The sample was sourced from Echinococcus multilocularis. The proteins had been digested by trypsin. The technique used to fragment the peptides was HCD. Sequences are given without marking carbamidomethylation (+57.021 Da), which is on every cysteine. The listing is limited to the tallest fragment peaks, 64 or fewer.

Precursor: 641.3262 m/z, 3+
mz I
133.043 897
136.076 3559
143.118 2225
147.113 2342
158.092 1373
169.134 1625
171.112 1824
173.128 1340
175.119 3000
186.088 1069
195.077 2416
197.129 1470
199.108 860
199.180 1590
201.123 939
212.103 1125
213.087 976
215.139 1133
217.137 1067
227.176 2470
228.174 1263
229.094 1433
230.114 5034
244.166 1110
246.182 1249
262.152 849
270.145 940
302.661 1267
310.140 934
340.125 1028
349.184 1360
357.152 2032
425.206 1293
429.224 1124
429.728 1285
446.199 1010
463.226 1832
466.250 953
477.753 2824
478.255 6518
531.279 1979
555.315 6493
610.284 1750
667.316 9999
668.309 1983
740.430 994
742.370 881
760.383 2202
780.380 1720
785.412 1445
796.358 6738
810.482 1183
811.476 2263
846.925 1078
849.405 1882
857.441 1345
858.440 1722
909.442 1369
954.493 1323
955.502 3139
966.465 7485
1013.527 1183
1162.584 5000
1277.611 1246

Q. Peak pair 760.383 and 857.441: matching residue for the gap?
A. The gap amounts to 97.058; the matching residue is proline (P) at residue mass 97.053.

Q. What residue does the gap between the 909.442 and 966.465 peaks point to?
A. It works out to 57.023, which fits glycine (G) (residue mass 57.021).

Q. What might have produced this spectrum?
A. TQSTVKDPVGLEGFNSSR
How sure: almost certain, 99%

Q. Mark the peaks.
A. internal-GL-CO 143.118 | y1-NH3 158.092 | internal-PV-CO 169.134 | internal-GL 171.112 | internal-TV-CO 173.128 | y1 175.119 | internal-PV 197.129 | internal-TV 201.123 | b2-H2O 212.103 | b2-NH3 213.087 | b2 230.114 | y2 262.152 | y3 349.184 | b8^2+ 429.224 | y4-NH3 446.199 | y4 463.226 | y6 667.316 | b7-H2O 742.370 | b7 760.383 | y7 796.358 | y16^2+ 846.925 | b8 857.441 | y8 909.442 | y9 966.465 | b10 1013.527 | y11 1162.584 | y12 1277.611

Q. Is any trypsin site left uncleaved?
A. Yes; the enzyme missed 1, after K6.

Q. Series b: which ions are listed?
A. b2, b7, b8 and b10.

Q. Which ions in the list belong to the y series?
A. y1, y2, y3, y4, y6, y7, y8, y9, y11, y12 and y16.

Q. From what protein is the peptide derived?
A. O-acyltransferase (A0A068Y9Z4), residues 224 to 241.